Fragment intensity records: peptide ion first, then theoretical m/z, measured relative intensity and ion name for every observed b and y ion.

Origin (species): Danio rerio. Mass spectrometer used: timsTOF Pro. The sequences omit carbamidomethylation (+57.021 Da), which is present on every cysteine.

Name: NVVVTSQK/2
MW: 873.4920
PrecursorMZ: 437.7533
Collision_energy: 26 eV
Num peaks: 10
214.119 285 b2
313.187 350 b3
362.203 635 y3
412.255 164 b4
463.251 435 y4
513.303 278 b5
562.320 792 y5
600.335 285 b6
661.388 999 y6
760.456 228 y7

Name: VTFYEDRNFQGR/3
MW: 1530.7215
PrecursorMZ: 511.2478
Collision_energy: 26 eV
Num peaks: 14
232.140 49 y2
360.199 37 y3
389.209 97 y6++
446.723 147 y7++
507.267 85 y4
511.244 303 y8++
511.255 169 b4
592.776 491 y9++
621.310 93 y5
666.310 417 y10++
716.834 999 y11++
777.411 41 y6
1021.481 19 y8
1300.596 39 b10

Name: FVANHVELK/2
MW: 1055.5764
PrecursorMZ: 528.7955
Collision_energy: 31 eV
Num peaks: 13
247.144 173 b2
260.197 340 y2
318.181 102 b3
389.239 692 y3
488.308 455 y4
569.283 737 b5
625.367 468 y5
668.352 320 b6
739.410 500 y6
797.394 410 b7
810.447 999 y7
909.515 551 y8
910.478 211 b8

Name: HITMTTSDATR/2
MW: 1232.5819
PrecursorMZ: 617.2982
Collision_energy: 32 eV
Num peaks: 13
251.150 241 b2
347.204 538 y3
352.198 417 b3
462.231 549 y4
483.238 516 b4
549.263 362 y5
584.286 121 b5
650.310 99 y6
751.358 702 y7
882.399 472 y8
887.393 384 b8
983.446 999 y9
1096.530 527 y10

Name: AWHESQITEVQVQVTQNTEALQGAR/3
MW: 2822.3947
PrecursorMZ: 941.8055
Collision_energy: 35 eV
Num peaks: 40
303.178 999 y3
395.183 719 b3
431.236 236 y4
480.249 719 y9++
524.225 279 b4
541.749 398 b9++
544.278 559 y10++
544.320 440 y5
591.283 526 b10++
594.802 516 y11++
611.257 97 b5
615.357 483 y6
644.336 569 y12++
655.312 687 b11++
704.846 526 b12++
708.365 97 y13++
739.316 226 b6
744.400 204 y7
757.900 516 y14++
768.876 763 b13++
818.410 440 b14++
821.929 408 y15++
845.448 301 y8
852.400 516 b7
868.934 204 b15++
932.963 387 b16++
953.448 430 b8
959.490 354 y9
986.508 107 y18++
989.984 236 b17++
1040.508 580 b18++
1082.490 419 b9
1087.549 129 y10
1140.548 344 b20++
1181.559 193 b10
1188.597 354 y11
1197.090 526 b21++
1261.120 408 b22++
1287.665 311 y12
1309.617 376 b11

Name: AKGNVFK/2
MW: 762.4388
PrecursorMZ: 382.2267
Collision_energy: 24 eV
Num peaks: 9
200.139 272 b2
294.181 443 y2
371.204 81 b4
393.250 37 y3
470.272 187 b5
507.293 175 y4
564.314 999 y5
617.341 159 b6
692.409 109 y6

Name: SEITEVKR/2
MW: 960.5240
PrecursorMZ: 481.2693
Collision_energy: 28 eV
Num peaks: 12
217.082 27 b2
303.214 74 y2
330.166 116 b3
402.282 400 y3
431.214 60 b4
531.325 422 y4
560.256 14 b5
632.373 999 y5
659.325 19 b6
745.457 635 y6
787.420 6 b7
874.499 23 y7

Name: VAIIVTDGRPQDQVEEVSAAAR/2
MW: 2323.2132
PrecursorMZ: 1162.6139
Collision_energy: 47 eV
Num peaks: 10
284.197 289 b3
496.349 868 b5
574.331 973 y6
703.373 999 y7
832.416 237 y8
925.547 237 b9
1059.543 605 y10
1150.658 237 b11
1174.570 920 y11
1265.685 526 b12

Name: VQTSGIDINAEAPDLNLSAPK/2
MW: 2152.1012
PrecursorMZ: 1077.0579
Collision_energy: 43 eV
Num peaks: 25
228.134 371 b2
244.166 484 y2
315.203 412 y3
329.182 391 b3
402.235 958 y4
416.214 216 b4
473.235 433 b5
515.319 268 y5
586.320 999 b6
629.362 536 y6
701.346 690 b7
742.446 103 y7
814.430 649 b8
857.473 783 y8
928.473 381 b9
954.525 803 y9
999.511 247 b10
1025.563 309 y10
1128.553 505 b11
1154.605 350 y11
1199.590 93 b12
1225.642 124 y12
1339.685 103 y13
1452.769 350 y14
1567.796 93 y15

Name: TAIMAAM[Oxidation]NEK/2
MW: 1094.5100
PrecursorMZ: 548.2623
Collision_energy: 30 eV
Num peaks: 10
276.155 222 y2
286.176 477 b3
390.198 278 y3
417.217 411 b4
537.234 588 y4
608.271 999 y5
679.308 777 y6
810.348 244 y7
923.432 222 y8
994.470 111 y9

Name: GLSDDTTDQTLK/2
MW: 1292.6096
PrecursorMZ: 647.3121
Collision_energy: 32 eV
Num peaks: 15
258.145 119 b3
260.197 690 y2
361.245 571 y3
373.172 606 b4
489.303 999 y4
589.246 833 b6
604.330 606 y5
690.294 250 b7
705.378 262 y6
805.321 119 b8
806.425 285 y7
921.452 476 y8
1034.427 440 b10
1036.479 107 y9
1123.511 107 y10